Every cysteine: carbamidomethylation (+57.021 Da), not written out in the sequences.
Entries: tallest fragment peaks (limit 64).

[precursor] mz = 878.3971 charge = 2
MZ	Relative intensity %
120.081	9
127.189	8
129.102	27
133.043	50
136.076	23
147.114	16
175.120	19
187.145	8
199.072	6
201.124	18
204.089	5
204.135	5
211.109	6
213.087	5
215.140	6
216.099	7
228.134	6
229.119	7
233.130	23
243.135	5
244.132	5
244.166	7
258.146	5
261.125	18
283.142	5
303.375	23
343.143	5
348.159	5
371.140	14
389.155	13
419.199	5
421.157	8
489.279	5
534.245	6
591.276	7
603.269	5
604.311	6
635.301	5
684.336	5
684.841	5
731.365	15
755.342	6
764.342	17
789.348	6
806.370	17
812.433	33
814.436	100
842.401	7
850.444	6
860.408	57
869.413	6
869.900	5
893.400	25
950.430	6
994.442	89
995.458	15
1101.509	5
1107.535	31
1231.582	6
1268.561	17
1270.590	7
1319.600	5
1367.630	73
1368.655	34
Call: EVCPYITSSDDVQSR, 99%
Elemental formula: C72H114N20O29S; Calculated monoisotopic mass: 1754.7781 Da; Error: +0.9 ppm; Matched intensity: 47%; Bonds covered: 10 of 14; From protein: 4-hydroxy-4-methyl-2-oxoglutarate aldolase (LRRC16A, A0A2B4RNL2); Protein positions: 966-980; Order not shown by the fragments: E1-V2, S9-D10, V12-S14
Peak labels:
133.043 imm. C(cam)
136.076 imm. Y
175.120 y(1)
201.124 a(2)
211.109 b(2)-H2O
229.119 b(2)
371.140 b(3)-H2O
389.155 b(3)
421.157 internal CPY
489.279 y(4)
534.245 internal CPYI
604.311 y(5)
684.336 y(12)^2+
684.841 y(12)^2+ M+1
755.342 y(13)-H2O^2+
764.342 y(13)^2+
789.348 y(7)-NH3
806.370 y(7)
869.900 p-NH3^2+
893.400 y(8)
950.430 b(8)
994.442 y(9)
1107.535 y(10)
1270.590 y(11)
1367.630 y(12)

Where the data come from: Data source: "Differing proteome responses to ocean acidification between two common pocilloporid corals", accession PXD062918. Taxonomy: Stylophora pistillata. Sample details: material: whole body tissue; treatment: seawater pCO2 ~480 ppm (control); time: 62 days; medium: seawater at 28 C; method: Q Exactive HF, label-free. The peptides result from digestion with trypsin. Fragmentation by HCD.